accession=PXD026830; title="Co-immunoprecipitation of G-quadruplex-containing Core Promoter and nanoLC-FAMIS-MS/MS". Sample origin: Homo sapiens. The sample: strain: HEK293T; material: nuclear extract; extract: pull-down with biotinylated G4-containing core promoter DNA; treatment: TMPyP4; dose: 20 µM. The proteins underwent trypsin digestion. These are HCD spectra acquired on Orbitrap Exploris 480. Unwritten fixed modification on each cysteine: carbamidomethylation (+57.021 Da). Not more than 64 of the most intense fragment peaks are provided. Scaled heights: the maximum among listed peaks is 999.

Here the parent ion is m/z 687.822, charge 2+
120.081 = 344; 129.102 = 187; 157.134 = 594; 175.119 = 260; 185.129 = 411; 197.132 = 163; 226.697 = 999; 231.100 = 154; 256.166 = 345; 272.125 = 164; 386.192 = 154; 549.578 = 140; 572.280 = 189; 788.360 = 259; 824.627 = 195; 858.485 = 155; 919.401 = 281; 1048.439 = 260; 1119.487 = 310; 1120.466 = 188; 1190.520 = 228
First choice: ALAAEMTDYFSR
Confidence in the match: 99%
Molecular formula: C60H91N15O20S
Matched intensity: 61%
Backbone bonds with an ion: 7 of 11
Taxon: Homo sapiens
Neutral mass: 1373.629 Da
Stretches of unproven order: A1-L2, T7-D8, Y9-S11
Fragment annotation: 120.081 -> Imm-F; 157.134 -> a2; 175.119 -> y1; 185.129 -> b2; 256.166 -> b3; 272.125 -> internal AAE; 572.280 -> y4; 788.360 -> y6; 919.401 -> y7; 1048.439 -> y8; 1119.487 -> y9; 1190.520 -> y10